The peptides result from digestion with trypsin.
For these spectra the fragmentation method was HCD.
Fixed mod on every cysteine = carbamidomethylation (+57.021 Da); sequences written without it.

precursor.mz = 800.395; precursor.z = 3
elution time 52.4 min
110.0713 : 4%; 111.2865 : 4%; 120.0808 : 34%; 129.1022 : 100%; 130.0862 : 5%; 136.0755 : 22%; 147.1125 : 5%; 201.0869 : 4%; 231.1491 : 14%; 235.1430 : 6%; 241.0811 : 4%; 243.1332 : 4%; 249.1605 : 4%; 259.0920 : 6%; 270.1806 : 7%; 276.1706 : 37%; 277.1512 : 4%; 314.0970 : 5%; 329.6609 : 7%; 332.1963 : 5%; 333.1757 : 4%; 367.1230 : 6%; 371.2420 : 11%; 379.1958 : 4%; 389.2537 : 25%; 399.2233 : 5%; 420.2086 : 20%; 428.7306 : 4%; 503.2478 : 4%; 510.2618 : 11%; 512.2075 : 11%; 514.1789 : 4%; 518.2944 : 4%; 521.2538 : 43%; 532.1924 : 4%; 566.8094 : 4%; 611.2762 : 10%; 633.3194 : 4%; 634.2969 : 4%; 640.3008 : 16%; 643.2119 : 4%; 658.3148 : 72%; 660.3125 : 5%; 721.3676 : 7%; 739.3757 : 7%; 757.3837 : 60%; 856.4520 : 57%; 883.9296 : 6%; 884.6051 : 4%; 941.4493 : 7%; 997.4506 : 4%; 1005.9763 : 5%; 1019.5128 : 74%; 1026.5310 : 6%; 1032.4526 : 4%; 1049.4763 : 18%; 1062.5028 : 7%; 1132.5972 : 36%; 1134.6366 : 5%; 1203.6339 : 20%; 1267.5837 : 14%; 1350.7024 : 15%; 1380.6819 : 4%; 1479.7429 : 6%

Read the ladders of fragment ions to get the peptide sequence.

Charge 3+ and m/z 800.395 put the neutral mass of the precursor at 2398.163 Da.

y ladder as read from the C-terminus, with water plus a proton (19.018) as the base:
y1 147.1125: +128.0947 = K
y(n) 333.1757: +186.0632 = a gap consistent with W, or A + D, or E + G
y(n) 420.2086: +87.0329 = S
y(n) 521.2538: +101.0452 = T
y(n) 658.3148: +137.0610 = H
y(n) 757.3837: +99.0689 = V
y(n) 856.4520: +99.0683 = V
y(n) 1019.5128: +163.0608 = Y
y(n) 1132.5972: +113.0844 = L/I
y(n) 1203.6339: +71.0367 = A
y(n) 1350.7024: +147.0685 = F
y(n) 1479.7429: +129.0405 = E
Intact peptide (MH+) less the final y ion: 919.43 = an unassigned stretch

b-ion series, N-terminus onward, starting at 1.007 (a proton):
b2 276.1706: +275.1633 = a gap consistent with F + K
b3 389.2537: +113.0831 = L/I
b4 518.2944: +129.0407 = E
b5 633.3194: +115.0250 = tentatively D
b(n) 1049.4763: +416.1569 = an unassigned stretch
b(n) 1267.5837: +218.1074 = a gap consistent with A + F
b(n) 1380.6819: +113.0982 = L/I

Between the cleavages of b 633.3194 and y 1479.7429, by the precursor mass: 287.12 = a gap consistent with T + W

What the steps support is [gap 275.1633]LE[gap 115.0250][gap 287.12]EFALYVVHTS[gap 186.0632]K; they leave the rest open. L is written for L/I.

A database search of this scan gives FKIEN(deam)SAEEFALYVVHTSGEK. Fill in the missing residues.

FK accounts for the 275.1633 gap (calc. 275.163).
N(deam) accounts for the 115.0250 gap (calc. 115.027).
SAE accounts for the 287.12 gap (calc. 287.112).
GE accounts for the 186.0632 gap (calc. 186.064).
Its calculated mass is 2398.169 Da, and the precursor gives 2398.163.

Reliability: 99%
Annotated peaks:
- Imm-H, 110.0713
- Imm-F, 120.0808
- y1-H2O, 129.1022
- y1-NH3, 130.0862
- Imm-Y, 136.0755
- y1, 147.1125
- AE internal, 201.0869
- EE-H2O internal, 241.0811
- IE internal, 243.1332
- EE internal, 259.0920
- b2, 276.1706
- y6²⁺, 329.6609
- FAL internal, 332.1963
- y3, 333.1757
- b3-H2O, 371.2420
- y7²⁺, 379.1958
- b3, 389.2537
- y4, 420.2086
- y8²⁺, 428.7306
- y5-H2O, 503.2478
- y9²⁺, 510.2618
- b4, 518.2944
- y5, 521.2538
- y10²⁺, 566.8094
- b5, 633.3194
- b11²⁺, 634.2969
- y6-H2O, 640.3008
- y6, 658.3148
- y7-H2O, 739.3757
- y7, 757.3837
- y8, 856.4520
- y16²⁺, 883.9296
- y17²⁺, 941.4493
- y18-NH3²⁺, 997.4506
- y18²⁺, 1005.9763
- y9, 1019.5128
- b9-NH3, 1032.4526
- b9, 1049.4763
- b19²⁺, 1062.5028
- y10, 1132.5972
- y11, 1203.6339
- b11, 1267.5837
- y12, 1350.7024
- b12, 1380.6819
- y13, 1479.7429